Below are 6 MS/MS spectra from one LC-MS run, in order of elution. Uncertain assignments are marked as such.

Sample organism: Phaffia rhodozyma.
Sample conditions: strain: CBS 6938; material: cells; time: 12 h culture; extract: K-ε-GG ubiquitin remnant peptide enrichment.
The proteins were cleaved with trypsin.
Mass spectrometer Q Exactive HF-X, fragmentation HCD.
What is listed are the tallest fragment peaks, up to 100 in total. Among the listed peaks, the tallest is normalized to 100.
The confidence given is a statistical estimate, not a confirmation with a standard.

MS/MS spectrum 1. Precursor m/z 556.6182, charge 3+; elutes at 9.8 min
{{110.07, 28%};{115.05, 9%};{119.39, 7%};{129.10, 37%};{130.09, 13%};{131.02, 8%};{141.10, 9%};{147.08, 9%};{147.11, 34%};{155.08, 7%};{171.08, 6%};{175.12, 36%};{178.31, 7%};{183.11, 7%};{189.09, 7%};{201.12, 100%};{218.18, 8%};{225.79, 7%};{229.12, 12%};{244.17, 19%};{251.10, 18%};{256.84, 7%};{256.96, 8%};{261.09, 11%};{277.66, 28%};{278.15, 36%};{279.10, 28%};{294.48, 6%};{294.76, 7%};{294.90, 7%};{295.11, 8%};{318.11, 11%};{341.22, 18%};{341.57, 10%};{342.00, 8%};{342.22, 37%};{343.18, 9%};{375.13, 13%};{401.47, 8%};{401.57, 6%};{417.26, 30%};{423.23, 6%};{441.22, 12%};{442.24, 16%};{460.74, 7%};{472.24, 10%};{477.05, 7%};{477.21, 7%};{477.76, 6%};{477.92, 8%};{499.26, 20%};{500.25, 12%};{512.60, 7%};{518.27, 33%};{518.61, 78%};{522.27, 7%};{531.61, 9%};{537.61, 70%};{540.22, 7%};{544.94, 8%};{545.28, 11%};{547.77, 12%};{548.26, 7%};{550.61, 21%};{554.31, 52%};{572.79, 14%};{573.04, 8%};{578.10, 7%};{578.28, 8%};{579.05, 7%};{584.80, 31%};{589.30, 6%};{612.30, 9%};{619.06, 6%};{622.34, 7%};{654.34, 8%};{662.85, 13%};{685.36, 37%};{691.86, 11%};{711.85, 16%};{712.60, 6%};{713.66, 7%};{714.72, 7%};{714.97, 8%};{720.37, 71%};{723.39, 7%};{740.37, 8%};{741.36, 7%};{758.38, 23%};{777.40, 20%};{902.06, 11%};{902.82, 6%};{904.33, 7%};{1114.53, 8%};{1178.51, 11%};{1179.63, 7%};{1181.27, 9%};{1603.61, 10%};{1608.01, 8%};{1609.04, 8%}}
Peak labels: 175.12 y1 +R, 417.26 y2 +K[+114.0429], 554.31 y3 +H, 277.66 y3(2+), 685.36 y4 +M, 343.18 y4(2+), 584.80 y8(2+), 662.85 y9(2+) +R, 442.24 y9(3+), 720.37 y10(2+) +D, 518.27 y11(3+) +L, 229.12 b2 +DL, 500.25 b4 +DR, 741.36 b7 +PGS, 1114.53 b9 +K[+114.0429]M, 654.34 y9-NH3(2+), 711.85 y10-NH3(2+), 201.12 a2, 550.61 precursor-H2O(3+), 110.07 imm(H)
Best candidate: DLDRPGSK[+114.0429]MHK[+114.0429]R (prob. 0.90)
Bond coverage: 9 of 11; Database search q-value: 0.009; Measured neutral mass: 1666.833 Da

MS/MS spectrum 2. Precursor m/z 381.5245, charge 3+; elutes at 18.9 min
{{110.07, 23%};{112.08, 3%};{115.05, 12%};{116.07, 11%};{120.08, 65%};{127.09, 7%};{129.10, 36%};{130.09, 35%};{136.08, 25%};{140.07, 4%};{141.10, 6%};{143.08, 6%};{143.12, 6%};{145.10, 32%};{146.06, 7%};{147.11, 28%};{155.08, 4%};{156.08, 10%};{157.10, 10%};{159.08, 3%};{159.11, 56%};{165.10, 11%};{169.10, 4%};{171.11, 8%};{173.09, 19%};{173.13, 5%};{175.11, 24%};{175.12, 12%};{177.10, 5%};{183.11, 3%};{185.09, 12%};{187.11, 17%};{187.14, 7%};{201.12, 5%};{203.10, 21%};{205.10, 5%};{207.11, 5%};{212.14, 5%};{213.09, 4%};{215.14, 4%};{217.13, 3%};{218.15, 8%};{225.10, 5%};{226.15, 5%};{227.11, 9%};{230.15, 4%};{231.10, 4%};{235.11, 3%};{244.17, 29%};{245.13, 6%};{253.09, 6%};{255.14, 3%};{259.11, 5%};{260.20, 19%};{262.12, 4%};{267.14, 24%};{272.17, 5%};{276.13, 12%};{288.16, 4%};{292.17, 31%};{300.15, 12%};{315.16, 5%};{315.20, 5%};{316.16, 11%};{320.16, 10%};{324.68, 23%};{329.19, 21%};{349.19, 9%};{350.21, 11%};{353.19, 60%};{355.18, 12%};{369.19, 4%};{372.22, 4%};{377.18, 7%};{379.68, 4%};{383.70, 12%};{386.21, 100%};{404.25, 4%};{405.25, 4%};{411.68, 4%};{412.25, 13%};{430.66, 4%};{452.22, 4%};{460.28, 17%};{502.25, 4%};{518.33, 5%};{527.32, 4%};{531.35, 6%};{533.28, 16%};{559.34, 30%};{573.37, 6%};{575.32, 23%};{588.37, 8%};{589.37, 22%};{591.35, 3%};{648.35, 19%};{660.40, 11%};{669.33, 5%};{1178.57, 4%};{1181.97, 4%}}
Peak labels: 227.11 y2 +HA, 669.33 y5 +AEK[+114.0429], 383.70 y6(2+) +P, 276.13 b2 +FQ, 377.18 b3 +T, 452.22 y3-NH3, 259.11 b2-NH3, 349.19 a3, 110.07 imm(H), 120.08 imm(F)
Best candidate: FQTPAEK[+114.0429]HA (prob. 0.35)
Measured neutral mass: 1141.552 Da

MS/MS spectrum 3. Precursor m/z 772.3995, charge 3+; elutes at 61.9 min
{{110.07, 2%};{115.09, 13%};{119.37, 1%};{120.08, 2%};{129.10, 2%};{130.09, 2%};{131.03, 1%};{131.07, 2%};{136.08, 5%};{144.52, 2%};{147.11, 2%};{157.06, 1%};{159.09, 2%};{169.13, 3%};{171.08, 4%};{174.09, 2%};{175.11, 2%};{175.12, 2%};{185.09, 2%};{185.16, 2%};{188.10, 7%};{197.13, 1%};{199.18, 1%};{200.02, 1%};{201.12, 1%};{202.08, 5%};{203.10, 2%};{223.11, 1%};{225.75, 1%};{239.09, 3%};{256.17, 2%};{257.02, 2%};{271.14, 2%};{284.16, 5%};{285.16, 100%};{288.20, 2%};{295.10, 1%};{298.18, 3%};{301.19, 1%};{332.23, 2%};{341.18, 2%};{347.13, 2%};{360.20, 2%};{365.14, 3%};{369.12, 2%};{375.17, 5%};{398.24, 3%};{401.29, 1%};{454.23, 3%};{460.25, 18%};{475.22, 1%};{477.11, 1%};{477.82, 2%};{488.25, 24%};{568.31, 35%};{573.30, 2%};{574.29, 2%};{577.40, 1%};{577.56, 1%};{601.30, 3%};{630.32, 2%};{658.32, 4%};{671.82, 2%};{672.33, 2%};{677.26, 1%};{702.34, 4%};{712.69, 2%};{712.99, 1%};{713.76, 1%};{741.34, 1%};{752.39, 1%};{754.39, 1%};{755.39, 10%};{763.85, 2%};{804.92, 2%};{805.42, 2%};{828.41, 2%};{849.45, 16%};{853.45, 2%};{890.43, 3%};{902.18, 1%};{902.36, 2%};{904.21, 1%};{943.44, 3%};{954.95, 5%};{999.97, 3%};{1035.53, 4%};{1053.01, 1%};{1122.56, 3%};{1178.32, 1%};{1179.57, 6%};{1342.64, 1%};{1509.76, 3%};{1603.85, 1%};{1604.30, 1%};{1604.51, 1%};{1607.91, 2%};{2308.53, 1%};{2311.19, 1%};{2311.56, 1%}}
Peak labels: 175.12 y1 +R, 288.20 y2 +L, 853.45 y7, 1509.76 y15, 755.39 y15(2+), 804.92 y16(2+) +V, 805.42 b7, 110.07 imm(H), 120.08 imm(F)
Best candidate: GK[+114.0429]FTSAVPSGASTGVHEAVELR picked at isotope +1 (prob. 0.35)
Measured neutral mass: 2314.177 Da (M+1 peak)

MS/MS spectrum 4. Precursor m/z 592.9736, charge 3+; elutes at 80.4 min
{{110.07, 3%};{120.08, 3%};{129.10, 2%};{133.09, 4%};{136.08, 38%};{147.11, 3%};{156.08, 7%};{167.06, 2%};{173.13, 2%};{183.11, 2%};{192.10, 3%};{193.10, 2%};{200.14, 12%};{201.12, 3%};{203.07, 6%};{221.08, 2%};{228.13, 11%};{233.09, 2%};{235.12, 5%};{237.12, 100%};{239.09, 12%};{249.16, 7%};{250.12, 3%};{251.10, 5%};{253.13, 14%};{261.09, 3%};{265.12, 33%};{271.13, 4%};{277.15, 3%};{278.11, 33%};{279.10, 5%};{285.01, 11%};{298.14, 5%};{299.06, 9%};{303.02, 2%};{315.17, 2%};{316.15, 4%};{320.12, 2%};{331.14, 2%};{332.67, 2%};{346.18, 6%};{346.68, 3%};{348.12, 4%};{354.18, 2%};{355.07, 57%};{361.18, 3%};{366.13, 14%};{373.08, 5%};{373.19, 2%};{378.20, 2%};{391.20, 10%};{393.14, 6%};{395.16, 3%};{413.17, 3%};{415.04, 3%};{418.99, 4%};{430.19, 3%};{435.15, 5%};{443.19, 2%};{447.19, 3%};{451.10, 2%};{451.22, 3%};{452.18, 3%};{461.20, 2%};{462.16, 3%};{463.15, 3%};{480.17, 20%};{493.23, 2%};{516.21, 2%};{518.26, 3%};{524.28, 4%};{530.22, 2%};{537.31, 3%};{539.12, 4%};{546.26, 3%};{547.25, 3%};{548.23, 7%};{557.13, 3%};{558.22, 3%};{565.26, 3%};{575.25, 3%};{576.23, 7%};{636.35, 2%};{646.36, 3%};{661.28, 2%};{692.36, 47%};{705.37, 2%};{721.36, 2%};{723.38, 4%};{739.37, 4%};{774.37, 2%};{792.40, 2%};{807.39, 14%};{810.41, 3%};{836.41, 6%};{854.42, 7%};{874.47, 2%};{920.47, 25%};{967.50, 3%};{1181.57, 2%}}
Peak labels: 156.08 y1 +H, 253.13 y2 +P, 354.18 y3 +T, 524.28 y5 +GI, 739.37 y8 +GGT, 810.41 y9 +A, 228.13 b2 +NL, 636.35 b6, 723.38 b7 +S, 854.42 b8 +M, 967.50 b9 +I, 235.12 y2-H2O, 332.67 y7-H2O(2+), 721.36 y8-H2O, 361.18 y8-H2O(2+), 792.40 y9-H2O, 705.37 b7-H2O, 836.41 b8-H2O, 200.14 a2, 110.07 imm(H)
Best candidate: NLASHLSMIAGGTGITPH (prob. 0.90)
Bond coverage: 10 of 17; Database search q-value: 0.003; Measured neutral mass: 1775.899 Da

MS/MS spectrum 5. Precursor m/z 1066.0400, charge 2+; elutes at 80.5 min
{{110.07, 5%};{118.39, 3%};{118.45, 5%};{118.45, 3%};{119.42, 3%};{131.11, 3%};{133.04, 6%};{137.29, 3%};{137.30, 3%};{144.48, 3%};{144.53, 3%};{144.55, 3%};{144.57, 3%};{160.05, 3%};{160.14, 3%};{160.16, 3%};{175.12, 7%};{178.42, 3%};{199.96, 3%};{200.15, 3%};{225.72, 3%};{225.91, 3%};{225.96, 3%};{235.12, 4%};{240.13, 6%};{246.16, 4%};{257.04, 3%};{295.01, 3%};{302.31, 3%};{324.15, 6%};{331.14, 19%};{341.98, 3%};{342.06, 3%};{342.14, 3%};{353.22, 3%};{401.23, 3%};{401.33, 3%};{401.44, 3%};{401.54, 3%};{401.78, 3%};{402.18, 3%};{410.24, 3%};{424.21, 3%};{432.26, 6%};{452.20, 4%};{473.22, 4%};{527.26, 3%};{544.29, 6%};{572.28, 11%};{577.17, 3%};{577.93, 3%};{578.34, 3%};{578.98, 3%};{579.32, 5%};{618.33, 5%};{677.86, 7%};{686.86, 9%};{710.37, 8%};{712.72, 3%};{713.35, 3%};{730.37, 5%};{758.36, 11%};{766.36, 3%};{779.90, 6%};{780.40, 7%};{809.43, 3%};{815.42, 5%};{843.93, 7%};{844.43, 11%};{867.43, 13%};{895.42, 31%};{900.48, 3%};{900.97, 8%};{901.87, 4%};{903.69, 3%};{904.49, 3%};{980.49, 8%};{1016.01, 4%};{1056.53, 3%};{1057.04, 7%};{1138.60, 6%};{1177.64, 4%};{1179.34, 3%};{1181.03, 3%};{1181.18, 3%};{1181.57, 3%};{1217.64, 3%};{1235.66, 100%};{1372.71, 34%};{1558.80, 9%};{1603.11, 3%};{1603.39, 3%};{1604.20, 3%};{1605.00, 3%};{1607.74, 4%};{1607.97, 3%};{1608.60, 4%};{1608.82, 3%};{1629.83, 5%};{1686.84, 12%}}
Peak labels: 175.12 y1 +R, 246.16 y2 +A, 432.26 y4 +SV, 579.32 y5 +F, 710.37 y6 +M, 809.43 y7 +V, 1138.60 y9 +SK[+114.0429], 1235.66 y10 +P, 618.33 y10(2+), 1372.71 y11 +H, 686.86 y11(2+), 1558.80 y12 +W, 779.90 y12(2+), 1629.83 y13 +A, 815.42 y13(2+), 1686.84 y14 +G, 843.93 y14(2+), 900.48 y15(2+) +I, 980.49 y16(2+) +C[+57.0215], 1016.01 y17(2+) +A, 331.14 b3 +VAC[+57.0215], 572.28 b6 +IGA, 758.36 b7 +W, 895.42 b8 +H, 1217.64 y10-H2O, 677.86 y11-H2O(2+), 544.29 a6, 730.37 a7, 867.43 a8, 1056.53 precursor-H2O(2+), 235.12 internal-HP, 324.15 internal-WH, 402.18 internal-AC[+57.0215]IG, 452.20 internal-GAWH, 110.07 imm(H), 133.04 imm(C(cam)), 780.40 y12(2+) isotope, 844.43 y14(2+) isotope, 900.97 y15(2+) isotope, 1057.04 precursor-H2O(2+) isotope
Best candidate: VAC[+57.0215]IGAWHPSK[+114.0429]VMFSVAR picked at isotope +1 (prob. 0.99)
Bond coverage: 15 of 17; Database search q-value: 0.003; Measured neutral mass: 2130.065 Da (M+1 peak)

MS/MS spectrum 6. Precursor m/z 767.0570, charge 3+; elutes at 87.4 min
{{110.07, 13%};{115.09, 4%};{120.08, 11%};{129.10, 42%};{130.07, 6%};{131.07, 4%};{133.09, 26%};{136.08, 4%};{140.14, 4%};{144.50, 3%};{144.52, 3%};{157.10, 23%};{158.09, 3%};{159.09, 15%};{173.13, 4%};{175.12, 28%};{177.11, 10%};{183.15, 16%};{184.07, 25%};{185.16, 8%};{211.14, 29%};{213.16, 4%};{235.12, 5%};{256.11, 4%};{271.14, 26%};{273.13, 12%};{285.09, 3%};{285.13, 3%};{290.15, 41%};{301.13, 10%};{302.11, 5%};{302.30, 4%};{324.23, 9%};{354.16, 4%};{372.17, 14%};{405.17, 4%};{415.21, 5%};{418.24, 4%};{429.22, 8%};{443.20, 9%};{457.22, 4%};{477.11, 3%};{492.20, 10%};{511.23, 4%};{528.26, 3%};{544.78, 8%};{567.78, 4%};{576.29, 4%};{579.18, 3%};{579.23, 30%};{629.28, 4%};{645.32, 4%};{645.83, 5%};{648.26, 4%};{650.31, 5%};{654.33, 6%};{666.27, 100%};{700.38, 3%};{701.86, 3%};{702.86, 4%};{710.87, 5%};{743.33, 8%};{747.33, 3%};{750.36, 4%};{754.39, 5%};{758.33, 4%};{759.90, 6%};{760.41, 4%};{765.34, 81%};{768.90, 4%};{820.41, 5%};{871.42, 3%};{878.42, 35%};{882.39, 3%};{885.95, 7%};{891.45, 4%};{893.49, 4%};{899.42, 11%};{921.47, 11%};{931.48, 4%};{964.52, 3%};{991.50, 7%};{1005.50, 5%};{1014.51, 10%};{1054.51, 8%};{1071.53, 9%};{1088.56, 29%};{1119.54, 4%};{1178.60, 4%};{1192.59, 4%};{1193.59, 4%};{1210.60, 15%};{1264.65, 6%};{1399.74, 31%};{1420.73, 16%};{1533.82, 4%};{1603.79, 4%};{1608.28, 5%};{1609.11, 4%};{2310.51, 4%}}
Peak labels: 175.12 y1 +R, 290.15 y2 +D, 405.17 y3 +D, 492.20 y4 +S, 579.23 y5 +S, 666.27 y6 +S, 765.34 y7 +V, 878.42 y8 +I, 991.50 y9 +L, 1088.56 y10 +P, 544.78 y10(2+), 1399.74 y13 +PTL, 700.38 y13(2+), 768.90 y14(2+) +H, 885.95 y16(2+) +SF, 921.47 y17(2+) +A, 1014.51 y18(2+) +W, 1071.53 y19(2+) +N, 157.10 b2 +GV, 271.14 b3 +N, 457.22 b4 +W, 528.26 b5 +A, 899.42 b8 +SFH, 1210.60 b11 +PTL, 654.33 b12(2+) +P, 1420.73 b13 +L, 710.87 b13(2+), 1533.82 b14 +I, 158.09 y1-NH3, 648.26 y6-H2O, 747.33 y7-H2O, 759.90 y14-H2O(2+), 511.23 b5-NH3, 882.39 b8-NH3, 1192.59 b11-H2O, 645.32 b12-H2O(2+), 701.86 b13-H2O(2+), 129.10 a2, 429.22 a4, 871.42 a8, 183.15 internal-LP-CO, 185.16 internal-IV-CO, 211.14 internal-LP, 213.16 internal-IV, 235.12 internal-HP, 273.13 internal-NW-CO, 285.13 internal-FH, 301.13 internal-NW, 324.23 internal-LPL, 372.17 internal-NWA, 443.20 internal-ASFH, 110.07 imm(H), 120.08 imm(F), 159.09 imm(W), 645.83 b12-H2O(2+) isotope, 1193.59 b11-H2O isotope
Best candidate: GVNWASFHPTLPLIVSSSDDR picked at isotope +1 (prob. 0.99)
Bond coverage: 16 of 20; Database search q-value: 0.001; Measured neutral mass: 2298.149 Da (M+1 peak)